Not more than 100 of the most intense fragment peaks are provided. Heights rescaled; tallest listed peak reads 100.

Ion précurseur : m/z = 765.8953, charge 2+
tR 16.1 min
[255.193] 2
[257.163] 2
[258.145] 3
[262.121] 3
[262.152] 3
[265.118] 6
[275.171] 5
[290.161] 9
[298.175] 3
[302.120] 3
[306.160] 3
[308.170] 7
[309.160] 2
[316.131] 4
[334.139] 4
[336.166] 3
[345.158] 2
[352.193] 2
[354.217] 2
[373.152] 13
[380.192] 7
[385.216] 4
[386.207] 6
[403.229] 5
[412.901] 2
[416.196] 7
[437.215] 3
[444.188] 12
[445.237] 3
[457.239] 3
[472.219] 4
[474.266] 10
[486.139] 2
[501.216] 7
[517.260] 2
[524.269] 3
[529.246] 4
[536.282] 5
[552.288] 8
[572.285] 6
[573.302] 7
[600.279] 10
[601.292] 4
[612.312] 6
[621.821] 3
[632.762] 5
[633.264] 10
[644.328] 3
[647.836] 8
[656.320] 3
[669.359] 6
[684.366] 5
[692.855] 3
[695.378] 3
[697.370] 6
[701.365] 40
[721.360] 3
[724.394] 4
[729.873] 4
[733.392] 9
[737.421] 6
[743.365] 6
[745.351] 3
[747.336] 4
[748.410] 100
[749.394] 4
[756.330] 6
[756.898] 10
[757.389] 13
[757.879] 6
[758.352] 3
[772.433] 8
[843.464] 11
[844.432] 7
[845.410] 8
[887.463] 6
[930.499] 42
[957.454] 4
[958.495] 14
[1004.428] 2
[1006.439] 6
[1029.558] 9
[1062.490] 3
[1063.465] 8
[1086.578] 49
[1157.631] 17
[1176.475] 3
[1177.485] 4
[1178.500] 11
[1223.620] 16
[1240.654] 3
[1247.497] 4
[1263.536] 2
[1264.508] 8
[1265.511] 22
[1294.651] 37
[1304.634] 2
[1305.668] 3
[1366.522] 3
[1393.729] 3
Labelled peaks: y2 +SR (262.152); y6 (724.394); y7 +Y (887.463); y8 +A (958.495); y9 +Q (1086.578); y10 +H (1223.620); y10^2 (612.312); y11 +A (1294.651); y11^2 (647.836); y12 +V (1393.729); y12^2 (697.370); b3 +HVA (308.170); b4 +H (445.237); b6 +QA (644.328); b9^2 +YYS (529.246); b3-H2O (290.161); precursor-H2O^2 (756.898); precursor-NH3^2 (757.389)
Match: HVAHQAYYSLVSR
Reliability: 99%
Mods: none; Molecular formula: C69H103N21O19; Error: +1.4 ppm; Cleavages seen: 9 of 12; From protein: Oxidoreductase, aldo/keto reductase family (MXAN_7043, Q1CWR7); Taxon: Myxococcus xanthus

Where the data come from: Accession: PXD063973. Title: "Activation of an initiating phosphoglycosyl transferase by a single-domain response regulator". The sample is from Myxococcus xanthus DK 1622. Sample details: strain: DK1622 background; material: cells. Proteins were proteolysed with trypsin. Fragmentation was carried out by HCD, with Orbitrap Exploris 480 as the instrument.